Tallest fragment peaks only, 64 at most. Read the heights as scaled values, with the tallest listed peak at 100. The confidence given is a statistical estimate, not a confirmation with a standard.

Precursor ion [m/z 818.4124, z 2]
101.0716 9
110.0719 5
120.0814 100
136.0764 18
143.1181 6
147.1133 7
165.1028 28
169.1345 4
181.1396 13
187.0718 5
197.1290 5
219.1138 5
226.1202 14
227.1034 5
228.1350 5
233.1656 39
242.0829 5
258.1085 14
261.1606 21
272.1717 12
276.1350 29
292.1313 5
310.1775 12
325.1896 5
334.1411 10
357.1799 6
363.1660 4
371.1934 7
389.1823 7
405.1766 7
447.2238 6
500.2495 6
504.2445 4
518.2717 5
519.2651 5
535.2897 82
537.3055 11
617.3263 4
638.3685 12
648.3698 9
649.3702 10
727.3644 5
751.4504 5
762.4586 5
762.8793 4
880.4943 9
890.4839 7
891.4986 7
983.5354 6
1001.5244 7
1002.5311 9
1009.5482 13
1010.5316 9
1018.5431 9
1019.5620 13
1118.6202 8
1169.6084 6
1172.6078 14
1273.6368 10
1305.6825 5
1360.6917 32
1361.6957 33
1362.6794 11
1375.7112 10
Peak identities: [(181.1396, "y1"), (638.3685, "y5"), (751.4504, "y6"), (880.4943, "y7"), (1009.5482, "y8"), (1172.6078, "y9"), (1273.6368, "y10"), (1360.6917, "y11"), (276.1350, "b2"), (363.1660, "b3"), (101.0716, "imm(Q)"), (120.0814, "imm(F)"), (136.0764, "imm(Y)"), (1361.6957, "y11 isotope")]
ID: FQSTYEELTGWLR[Label:13C(6)]
Confidence: 99%
Modified residues: a heavy SILAC label on R13; Elemental formula: C69[13C]6H108N18O23; Monoisotopic mass: 1634.8036 Da; Precursor mass error: +4.1 ppm; Intensity explained: 38%; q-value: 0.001; Protein match: Microtubule-actin cross-linking factor 1, isoforms 6/7 (MACF1, O94854); Position in protein: 1694-1706; Species: Homo sapiens; Measured neutral mass: 1634.810 Da; Order not fixed by the main ion series: F1-Q2, T9-L12

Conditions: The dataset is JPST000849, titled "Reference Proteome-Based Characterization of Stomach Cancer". The sample was obtained from Homo sapiens. Sample details: strain: SNU-16; material: cells; health: stomach cancer; fraction: fraction 6. The protease here was trypsin. Data were collected with HCD fragmentation on Q Exactive.